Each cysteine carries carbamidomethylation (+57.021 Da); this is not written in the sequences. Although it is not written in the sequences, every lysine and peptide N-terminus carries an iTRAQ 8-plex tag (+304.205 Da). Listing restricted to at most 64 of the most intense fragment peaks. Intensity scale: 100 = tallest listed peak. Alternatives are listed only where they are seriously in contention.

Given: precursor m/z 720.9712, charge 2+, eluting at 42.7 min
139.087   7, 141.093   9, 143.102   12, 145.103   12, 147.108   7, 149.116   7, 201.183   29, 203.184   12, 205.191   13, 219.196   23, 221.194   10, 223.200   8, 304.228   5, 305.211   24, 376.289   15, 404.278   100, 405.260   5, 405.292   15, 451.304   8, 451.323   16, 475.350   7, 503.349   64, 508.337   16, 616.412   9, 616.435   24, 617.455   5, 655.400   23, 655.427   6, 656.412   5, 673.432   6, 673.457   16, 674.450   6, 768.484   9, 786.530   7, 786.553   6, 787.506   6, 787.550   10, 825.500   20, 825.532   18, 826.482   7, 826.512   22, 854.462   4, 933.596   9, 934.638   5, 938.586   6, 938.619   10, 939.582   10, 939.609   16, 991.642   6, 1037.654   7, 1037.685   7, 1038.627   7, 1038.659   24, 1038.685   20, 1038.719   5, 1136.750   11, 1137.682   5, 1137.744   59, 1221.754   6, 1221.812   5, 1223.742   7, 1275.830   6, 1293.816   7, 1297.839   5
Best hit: VVIGLFGK (confident, 99%)
Modified residues: only the fixed ones
Error: -3.3 ppm
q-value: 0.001
Protein: Peptidyl-prolyl cis-trans isomerase (PPIB, A0ABI8A4M7)
Position in protein: 60-67
Residues whose order the peaks leave open: G7-K8
Fragment matches:
305.211: intact tag
404.278: b1
475.350: a2
503.349: b2
508.337: y2
616.435: b3
655.400: y3
655.427: b4-H2O
673.457: b4
768.484: y4
786.530: b5
825.500: y5
933.596: b6
938.586: y6
1037.654: y7

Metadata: Sample origin: Felis catus. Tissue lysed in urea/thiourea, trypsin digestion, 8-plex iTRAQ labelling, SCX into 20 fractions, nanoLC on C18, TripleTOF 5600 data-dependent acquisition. Experimental condition: time: 7 days post-infection. The protease here was trypsin. MS/MS acquired on TripleTOF 5600.